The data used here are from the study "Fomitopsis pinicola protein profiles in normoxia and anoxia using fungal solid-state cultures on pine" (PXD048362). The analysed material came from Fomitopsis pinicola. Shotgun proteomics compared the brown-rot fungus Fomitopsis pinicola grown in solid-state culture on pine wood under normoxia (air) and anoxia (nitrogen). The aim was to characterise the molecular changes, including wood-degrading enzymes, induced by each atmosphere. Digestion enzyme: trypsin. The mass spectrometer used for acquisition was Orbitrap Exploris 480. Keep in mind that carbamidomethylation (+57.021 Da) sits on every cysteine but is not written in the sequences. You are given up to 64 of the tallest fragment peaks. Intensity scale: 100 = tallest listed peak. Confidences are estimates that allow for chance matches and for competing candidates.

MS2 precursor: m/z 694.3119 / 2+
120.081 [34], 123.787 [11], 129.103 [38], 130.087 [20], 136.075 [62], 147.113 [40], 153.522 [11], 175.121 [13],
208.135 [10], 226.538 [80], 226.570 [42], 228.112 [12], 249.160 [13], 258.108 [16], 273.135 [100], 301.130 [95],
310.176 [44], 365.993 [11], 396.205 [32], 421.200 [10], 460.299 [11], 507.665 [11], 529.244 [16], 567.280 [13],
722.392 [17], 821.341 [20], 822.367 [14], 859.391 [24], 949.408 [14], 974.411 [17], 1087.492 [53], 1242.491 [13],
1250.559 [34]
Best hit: HYIDYEQEYK, near certain, 99%
Formula: C64H86N14O21 | Monoisotopic mass: 1386.6092 Da | Mass error: +0.0 ppm | Matched intensity: 67% | Bond coverage: 8 of 9 | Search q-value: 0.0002 | Neutral mass: 1386.609 Da | Residues whose order the peaks leave open: Y5-E6
What each peak is:
- y_1-H2O+, 129.10
- y_1-NH3+, 130.09
- imm Y, 136.08
- y_1+, 147.11
- EQ internal, 258.11
- a_2+, 273.14
- b_2+, 301.13
- y_2+, 310.18
- b_3-H2O+, 396.21
- b_4+, 529.24
- y_4+, 567.28
- b_6+, 821.34
- y_6+, 859.39
- b_7+, 949.41
- y_7+, 974.41
- y_8+, 1087.49
- y_9+, 1250.56